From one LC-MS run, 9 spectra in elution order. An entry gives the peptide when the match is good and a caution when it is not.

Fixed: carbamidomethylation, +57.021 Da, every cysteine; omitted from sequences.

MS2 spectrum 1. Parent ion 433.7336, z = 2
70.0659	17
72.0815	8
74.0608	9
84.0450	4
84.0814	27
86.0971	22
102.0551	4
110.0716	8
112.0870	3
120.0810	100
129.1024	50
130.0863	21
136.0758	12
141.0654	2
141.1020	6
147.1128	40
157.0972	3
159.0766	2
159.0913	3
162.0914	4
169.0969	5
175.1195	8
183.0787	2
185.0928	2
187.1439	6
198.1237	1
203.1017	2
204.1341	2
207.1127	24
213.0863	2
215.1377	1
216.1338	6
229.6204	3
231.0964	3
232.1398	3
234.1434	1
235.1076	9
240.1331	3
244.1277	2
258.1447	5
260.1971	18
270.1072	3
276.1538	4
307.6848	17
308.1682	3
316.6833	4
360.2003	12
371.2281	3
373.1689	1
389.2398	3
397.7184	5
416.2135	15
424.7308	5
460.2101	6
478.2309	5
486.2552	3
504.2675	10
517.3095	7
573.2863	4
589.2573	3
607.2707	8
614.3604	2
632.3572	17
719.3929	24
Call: no reliable match

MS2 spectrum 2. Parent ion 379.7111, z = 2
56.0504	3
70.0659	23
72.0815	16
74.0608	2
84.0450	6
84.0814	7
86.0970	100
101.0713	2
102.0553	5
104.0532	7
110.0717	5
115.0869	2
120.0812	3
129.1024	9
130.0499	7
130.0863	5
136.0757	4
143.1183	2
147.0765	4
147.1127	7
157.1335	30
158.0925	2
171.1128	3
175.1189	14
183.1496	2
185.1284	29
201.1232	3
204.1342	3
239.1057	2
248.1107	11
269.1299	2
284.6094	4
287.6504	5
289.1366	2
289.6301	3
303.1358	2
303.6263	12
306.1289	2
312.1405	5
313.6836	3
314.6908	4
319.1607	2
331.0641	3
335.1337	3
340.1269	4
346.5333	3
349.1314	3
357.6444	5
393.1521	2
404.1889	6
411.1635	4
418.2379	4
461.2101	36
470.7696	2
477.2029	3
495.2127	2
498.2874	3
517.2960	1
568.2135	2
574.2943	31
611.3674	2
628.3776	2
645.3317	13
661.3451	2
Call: LALGGGDR
Reliability: moderate
Peak labels: 86.10 [immonium L/I], 143.12 [int LG-CO], 157.13 [a2], 158.09 [y1-NH3], 171.11 [int LG], 175.12 [y1], 185.13 [b2], 287.65 [y6++], 404.19 [y4], 461.21 [y5], 574.29 [y6], 645.33 [y7]

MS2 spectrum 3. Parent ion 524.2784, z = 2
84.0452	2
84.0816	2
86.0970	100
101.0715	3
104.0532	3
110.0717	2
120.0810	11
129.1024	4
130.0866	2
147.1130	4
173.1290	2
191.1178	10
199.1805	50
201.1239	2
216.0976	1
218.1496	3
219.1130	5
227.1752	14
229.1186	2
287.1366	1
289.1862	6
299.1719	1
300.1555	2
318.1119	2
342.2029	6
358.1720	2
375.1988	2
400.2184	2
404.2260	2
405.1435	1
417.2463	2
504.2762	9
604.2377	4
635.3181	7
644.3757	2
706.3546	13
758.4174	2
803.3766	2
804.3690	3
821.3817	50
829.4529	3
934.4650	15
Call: no confident match

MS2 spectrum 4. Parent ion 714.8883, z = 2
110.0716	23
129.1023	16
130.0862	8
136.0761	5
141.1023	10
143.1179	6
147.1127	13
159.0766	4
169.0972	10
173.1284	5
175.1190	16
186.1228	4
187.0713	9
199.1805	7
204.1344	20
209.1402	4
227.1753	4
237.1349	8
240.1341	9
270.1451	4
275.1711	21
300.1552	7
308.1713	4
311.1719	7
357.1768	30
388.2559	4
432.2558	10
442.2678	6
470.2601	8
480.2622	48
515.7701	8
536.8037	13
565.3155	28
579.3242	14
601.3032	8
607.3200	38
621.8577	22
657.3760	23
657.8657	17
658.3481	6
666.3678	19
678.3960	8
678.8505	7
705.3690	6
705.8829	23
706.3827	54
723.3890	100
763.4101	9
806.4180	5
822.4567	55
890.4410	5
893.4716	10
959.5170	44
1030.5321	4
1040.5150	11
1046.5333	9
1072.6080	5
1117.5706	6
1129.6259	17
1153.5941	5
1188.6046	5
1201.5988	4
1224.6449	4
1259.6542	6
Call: unassigned

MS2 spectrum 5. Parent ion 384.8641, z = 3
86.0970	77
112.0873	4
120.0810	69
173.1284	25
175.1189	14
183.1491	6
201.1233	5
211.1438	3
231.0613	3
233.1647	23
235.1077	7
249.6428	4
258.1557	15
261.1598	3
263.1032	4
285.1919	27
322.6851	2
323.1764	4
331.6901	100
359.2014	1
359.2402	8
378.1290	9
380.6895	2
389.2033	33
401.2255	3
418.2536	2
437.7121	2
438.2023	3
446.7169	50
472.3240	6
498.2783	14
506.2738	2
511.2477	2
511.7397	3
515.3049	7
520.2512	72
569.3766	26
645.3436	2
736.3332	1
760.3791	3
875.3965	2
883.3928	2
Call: no confident match

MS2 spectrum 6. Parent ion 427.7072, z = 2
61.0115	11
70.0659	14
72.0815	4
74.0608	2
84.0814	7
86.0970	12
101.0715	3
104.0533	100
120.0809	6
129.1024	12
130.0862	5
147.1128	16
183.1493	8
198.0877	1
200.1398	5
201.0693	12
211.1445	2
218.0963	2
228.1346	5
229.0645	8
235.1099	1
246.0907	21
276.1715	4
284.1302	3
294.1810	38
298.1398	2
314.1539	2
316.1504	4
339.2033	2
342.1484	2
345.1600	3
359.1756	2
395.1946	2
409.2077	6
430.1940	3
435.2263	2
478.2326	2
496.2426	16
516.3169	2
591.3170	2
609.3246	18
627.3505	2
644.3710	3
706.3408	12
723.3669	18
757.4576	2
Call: MNVSFEK
Reliability: low
Close rivals: MNVSEFK - very low
Peak labels under the best match: 72.08 [immonium V], 84.08 [immonium K-NH3], 104.05 [immonium M], 120.08 [immonium F], 129.10 [y1-H2O], 130.09 [y1-NH3], 147.11 [y1], 218.10 [a2], 229.06 [b2-NH3], 235.11 [int SF], 246.09 [b2], 345.16 [b3], 591.32 [y5-H2O], 609.32 [y5], 706.34 [y6-NH3], 723.37 [y6]

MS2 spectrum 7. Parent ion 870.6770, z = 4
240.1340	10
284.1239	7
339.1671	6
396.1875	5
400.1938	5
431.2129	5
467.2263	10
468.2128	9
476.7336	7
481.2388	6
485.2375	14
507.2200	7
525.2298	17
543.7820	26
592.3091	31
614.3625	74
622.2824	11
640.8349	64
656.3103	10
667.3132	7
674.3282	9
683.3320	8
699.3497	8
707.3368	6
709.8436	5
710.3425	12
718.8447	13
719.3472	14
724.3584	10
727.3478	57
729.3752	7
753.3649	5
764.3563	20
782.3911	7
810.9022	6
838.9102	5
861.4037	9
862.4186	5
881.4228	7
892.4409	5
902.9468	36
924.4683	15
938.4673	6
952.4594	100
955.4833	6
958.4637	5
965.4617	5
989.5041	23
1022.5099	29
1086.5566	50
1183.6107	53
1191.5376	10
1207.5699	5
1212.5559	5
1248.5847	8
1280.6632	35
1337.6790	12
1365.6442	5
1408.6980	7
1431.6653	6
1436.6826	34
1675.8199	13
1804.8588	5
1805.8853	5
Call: unassigned

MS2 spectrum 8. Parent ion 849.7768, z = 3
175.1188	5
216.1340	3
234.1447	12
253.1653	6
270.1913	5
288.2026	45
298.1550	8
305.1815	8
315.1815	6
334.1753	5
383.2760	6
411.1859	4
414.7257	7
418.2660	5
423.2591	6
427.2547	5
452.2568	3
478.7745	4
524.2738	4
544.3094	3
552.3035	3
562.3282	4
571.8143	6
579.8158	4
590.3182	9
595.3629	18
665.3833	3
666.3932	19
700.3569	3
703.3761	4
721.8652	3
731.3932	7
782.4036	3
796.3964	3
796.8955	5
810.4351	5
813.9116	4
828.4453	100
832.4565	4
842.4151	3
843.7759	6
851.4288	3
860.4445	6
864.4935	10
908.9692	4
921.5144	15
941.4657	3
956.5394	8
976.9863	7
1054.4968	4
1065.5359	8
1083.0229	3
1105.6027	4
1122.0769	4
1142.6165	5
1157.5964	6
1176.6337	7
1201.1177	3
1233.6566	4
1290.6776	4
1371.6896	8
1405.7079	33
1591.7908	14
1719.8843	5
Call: no confident match

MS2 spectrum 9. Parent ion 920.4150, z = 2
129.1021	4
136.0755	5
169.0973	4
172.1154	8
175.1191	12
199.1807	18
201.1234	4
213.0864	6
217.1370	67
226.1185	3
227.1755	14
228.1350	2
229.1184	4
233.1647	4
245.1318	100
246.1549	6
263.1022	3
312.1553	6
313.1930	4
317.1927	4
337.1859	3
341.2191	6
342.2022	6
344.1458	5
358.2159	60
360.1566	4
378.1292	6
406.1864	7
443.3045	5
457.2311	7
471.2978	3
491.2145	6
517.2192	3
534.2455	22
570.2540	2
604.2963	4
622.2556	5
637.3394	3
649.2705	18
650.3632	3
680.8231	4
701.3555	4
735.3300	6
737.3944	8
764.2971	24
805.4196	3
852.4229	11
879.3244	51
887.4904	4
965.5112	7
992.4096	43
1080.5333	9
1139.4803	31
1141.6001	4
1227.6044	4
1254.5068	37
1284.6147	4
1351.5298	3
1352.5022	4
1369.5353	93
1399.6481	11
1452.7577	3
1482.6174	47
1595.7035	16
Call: unidentified

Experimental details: Biological source: Methylocystis hydrogenophila. Conditions of this sample: strain: SC2; material: cells. The digesting enzyme was trypsin. Tandem mass spectra were obtained on Q Exactive.